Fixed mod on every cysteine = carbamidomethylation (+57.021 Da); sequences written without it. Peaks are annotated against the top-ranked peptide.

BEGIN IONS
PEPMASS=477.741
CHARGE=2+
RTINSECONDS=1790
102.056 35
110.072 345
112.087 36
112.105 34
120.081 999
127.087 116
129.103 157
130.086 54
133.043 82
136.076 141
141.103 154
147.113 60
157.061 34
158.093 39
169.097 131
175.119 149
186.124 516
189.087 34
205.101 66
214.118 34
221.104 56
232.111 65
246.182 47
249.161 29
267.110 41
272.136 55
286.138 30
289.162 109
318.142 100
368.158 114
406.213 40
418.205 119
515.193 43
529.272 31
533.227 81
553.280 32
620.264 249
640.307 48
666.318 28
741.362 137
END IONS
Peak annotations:
147.113 → y(1) +K
246.182 → y(2) +V
406.213 → y(3) +C
553.280 → y(4) +F
640.307 → y(5) +S
741.362 → y(6) +T
214.118 → b(2) +NV
129.103 → y(1)-H2O
130.086 → y(1)-NH3
186.124 → a(2)
189.087 → TS internal
120.081 → F immonium
133.043 → C(cam) immonium
Peptide candidates:
* NVTSFCVK | high
Calculated mass: 953.4641 Da; Backbone bonds with an ion: 6 of 7; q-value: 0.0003
Another precursor seems to contribute: TEHM[+15.9949]FFSDENR (3+), giving y(1) 175.119, y(2) 289.162, b(3) 368.158, y(3) 418.205, b(4) 515.193, y(4) 533.227, y(5) 620.264

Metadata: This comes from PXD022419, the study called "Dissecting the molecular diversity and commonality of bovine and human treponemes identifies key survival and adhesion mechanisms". Recorded for this sample: organism: Treponema pedis; material: cell pellet. The protease used was trypsin. Acquired on Q Exactive.